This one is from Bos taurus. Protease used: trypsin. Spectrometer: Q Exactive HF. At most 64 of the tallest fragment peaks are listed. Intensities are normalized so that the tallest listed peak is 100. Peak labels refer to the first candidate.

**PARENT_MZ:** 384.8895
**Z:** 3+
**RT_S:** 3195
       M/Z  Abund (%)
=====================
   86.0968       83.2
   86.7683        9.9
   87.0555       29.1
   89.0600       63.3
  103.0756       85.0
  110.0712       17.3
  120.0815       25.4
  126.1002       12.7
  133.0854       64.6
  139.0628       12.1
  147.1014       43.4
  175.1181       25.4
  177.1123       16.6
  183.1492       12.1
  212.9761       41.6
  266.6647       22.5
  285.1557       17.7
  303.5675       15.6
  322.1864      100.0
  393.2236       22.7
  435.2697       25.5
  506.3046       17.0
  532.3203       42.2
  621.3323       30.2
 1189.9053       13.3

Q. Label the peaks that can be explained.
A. 322.19 -> b3; 86.10 -> imm. L/I; 532.32 -> y4; 621.33 -> b6; 435.27 -> y3; 120.08 -> imm. F; 175.12 -> y1; 393.22 -> b4; 266.66 -> y4++; 110.07 -> imm. H; 506.30 -> b5

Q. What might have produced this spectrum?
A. ALHALDPIFR
How sure: firm, 99%
Could also be: none close

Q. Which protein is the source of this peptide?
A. Phytanoyl-CoA dioxygenase domain-containing protein 1 (PHYHD1, Q0IIB1), residues 106 to 115.